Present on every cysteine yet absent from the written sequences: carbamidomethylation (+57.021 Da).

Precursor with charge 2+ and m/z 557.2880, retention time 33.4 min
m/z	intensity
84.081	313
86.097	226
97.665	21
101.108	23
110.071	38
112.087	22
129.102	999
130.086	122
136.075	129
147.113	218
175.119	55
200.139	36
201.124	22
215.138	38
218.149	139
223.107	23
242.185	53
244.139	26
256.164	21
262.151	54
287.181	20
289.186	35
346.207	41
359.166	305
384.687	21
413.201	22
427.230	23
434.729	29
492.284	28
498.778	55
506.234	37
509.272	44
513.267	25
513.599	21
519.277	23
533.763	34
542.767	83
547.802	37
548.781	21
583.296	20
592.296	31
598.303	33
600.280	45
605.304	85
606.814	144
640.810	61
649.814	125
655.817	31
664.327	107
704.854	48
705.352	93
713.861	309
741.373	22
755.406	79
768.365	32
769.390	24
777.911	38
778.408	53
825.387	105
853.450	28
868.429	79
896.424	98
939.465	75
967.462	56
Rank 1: RSN[Deamidated]FVYGAAK (0.99)
PTMs: deamidation on N3; Molecular formula: C50H76N14O15; Calculated mass: 1112.5615 Da; Matched intensity: 60%; Bonds covered: 8 of 9; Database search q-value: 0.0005; Stretches of unproven order: R1-S2
What each peak is: Imm-K-17 (84.08), Imm-K (101.11), Imm-R-17 (112.09), y1-18 (129.10), y1-17 (130.09), Imm-Y (136.08), y1 (147.11), y2-18 (200.14), y2-17 (201.12), y2 (218.15), b2 (244.14), y3 (289.19), y4 (346.21), b3 (359.17), b6^2 (384.69), b7^2 (413.20), b4 (506.23), y5 (509.27), b5 (605.30), y7 (755.41), b6 (768.37), b7 (825.39), a8 (868.43), b8 (896.42), a9 (939.47), b9 (967.46)

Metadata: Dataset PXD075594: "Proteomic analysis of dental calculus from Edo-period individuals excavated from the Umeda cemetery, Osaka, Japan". Recorded for this sample: organism: Homo sapiens; material: dental calculus (archaeological). Proteins were subjected to digestion with trypsin. Instrument = Q Exactive Plus; fragmentation = HCD.